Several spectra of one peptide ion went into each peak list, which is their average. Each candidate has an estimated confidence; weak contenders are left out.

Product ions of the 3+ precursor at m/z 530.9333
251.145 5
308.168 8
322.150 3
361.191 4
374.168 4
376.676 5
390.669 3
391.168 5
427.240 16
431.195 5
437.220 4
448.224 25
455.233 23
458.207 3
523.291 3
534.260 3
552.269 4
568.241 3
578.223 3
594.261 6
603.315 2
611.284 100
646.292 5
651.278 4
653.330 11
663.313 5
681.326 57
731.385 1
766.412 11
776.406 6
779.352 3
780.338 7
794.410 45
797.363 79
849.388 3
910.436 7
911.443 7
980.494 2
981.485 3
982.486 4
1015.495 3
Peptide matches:
  LHGFPELWYSWR | high
Modified residues: none
Chemical formula: C79H103N19O17
Monoisotopic mass: 1589.7779 Da
Explained intensity: 88%
Marked peaks: {"y4": 611.284, "y5": 797.363, "b6": 681.326, "b7": 794.410, "y3": 448.224, "b4": 455.233, "a4": 427.240, "a6": 653.330, "a7": 766.412, "b3": 308.168, "y6 M+1": 911.443, "y5-NH3": 780.338, "y6": 910.436, "y4-NH3": 594.261, "b7-H2O": 776.406, "b6-H2O": 663.313, "b2": 251.145, "y3-NH3": 431.195, "int(FPE)": 374.168, "y2": 361.191, "b4-H2O": 437.220, "y5-NH3++": 390.669, "y5-H2O": 779.352, "b8": 980.494}

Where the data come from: The sample originates from Zea mays. Acquired with CID fragmentation.